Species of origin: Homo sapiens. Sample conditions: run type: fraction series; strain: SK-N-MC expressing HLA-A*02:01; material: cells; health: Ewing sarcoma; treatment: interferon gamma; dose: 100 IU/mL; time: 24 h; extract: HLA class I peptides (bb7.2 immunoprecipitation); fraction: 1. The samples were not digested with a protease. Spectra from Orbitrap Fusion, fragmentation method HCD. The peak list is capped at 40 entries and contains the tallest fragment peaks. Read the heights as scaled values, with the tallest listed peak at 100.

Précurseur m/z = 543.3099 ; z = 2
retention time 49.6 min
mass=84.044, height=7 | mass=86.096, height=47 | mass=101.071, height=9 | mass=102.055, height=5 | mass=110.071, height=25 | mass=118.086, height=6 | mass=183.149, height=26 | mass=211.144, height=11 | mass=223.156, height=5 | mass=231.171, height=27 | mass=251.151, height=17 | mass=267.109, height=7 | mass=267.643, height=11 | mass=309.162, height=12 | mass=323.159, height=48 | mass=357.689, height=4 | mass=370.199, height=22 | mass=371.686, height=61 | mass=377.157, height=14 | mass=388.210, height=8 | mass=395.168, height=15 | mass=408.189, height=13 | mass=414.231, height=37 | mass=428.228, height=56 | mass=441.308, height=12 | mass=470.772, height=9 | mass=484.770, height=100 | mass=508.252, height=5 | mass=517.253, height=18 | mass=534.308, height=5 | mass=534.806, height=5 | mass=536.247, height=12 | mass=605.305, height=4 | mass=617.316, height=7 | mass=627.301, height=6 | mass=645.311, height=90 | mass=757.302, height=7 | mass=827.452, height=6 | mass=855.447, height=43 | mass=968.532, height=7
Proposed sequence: HLHEQPLLV, 0.99
Chemical formula: C50H80N14O13; Theoretical neutral mass: 1084.6029 Da; Precursor mass error: +2.1 ppm; Bonds covered: 7 of 8; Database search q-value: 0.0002; Protein: E3 ubiquitin-protein ligase TRIM38 (TRIM38, O00635); Protein positions: 404-412; Protein's organism: Homo sapiens; Measured neutral mass: 1084.605 Da; Residues whose order the peaks leave open: H1-L2
Identified fragments:
Imm-E-H2O: 84.04
Imm-L/I: 86.10
Imm-Q: 101.07
Imm-E: 102.06
Imm-H: 110.07
y1: 118.09
internal PL-CO: 183.15
internal PL: 211.14
a2: 223.16
y2: 231.17
b2: 251.15
internal HE: 267.11
b5^2+: 323.16
b3-H2O: 370.20
b6^2+: 371.69
internal HEQ-H2O: 377.16
b3: 388.21
internal HEQ: 395.17
b7^2+: 428.23
y4: 441.31
b8^2+: 484.77
internal LHEQ: 508.25
b4: 517.25
precursor-H2O^2+: 534.31
precursor-H2O^2+ isotope: 534.81
a5: 617.32
b5-H2O: 627.30
b5: 645.31
a7: 827.45
b7: 855.45
b8: 968.53